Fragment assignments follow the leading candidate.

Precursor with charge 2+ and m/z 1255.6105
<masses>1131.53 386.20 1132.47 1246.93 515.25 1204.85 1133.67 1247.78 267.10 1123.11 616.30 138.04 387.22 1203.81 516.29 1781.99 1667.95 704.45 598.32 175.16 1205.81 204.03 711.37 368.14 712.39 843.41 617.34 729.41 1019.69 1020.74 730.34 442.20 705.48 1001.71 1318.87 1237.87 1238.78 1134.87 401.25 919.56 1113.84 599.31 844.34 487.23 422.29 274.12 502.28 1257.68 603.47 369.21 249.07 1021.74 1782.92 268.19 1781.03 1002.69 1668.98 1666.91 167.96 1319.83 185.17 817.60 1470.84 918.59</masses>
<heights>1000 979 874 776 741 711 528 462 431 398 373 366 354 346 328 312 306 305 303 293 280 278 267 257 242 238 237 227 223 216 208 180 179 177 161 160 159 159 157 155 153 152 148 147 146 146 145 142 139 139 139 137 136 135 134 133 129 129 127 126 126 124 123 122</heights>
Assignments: {"175.16": "y_1", "401.25": "y_3", "502.28": "y_4", "603.47": "y_5", "704.45": "y_6", "817.60": "y_7", "918.59": "y_8", "1019.69": "y_9", "1203.81": "y_11", "1667.95": "y_16", "1781.99": "y_17", "1131.53": "y_21(2+)", "249.07": "b_2", "386.20": "b_3", "515.25": "b_4", "616.30": "b_5", "729.41": "b_6", "843.41": "b_7", "1001.71": "y_9-H2O", "368.14": "b_3-H2O", "598.32": "b_5-H2O", "711.37": "b_6-H2O", "487.23": "a_4", "1246.93": "precursor-H2O(2+)", "387.22": "b_3+i", "516.29": "b_4+i", "599.31": "b_5-H2O+i", "705.48": "y_6+i", "844.34": "b_7+i", "1002.69": "y_9-H2O+i", "1668.98": "y_16+i", "1782.92": "y_17+i"}
Interpretation: TFHETLNCCGSNALTTLTTTILR - probable, 90%
Mods: none; Error: -9.6 ppm; Intensity explained: 55%; Neutral mass: 2509.206 Da; Residues the ladder does not order: T1-F2, C8-N12, A13-L14

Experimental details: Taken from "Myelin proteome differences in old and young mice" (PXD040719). The sample was prepared from Mus musculus. Sample conditions: strain: C57BL/6J; material: sciatic nerve myelin fraction (pooled nerves); extract: myelin isolated by sucrose gradient ultracentrifugation. The digestion used trypsin. MS instrument: Orbitrap Fusion Lumos | fragmentation: HCD. The fragment scans are low resolution (about ±0.5 m/z).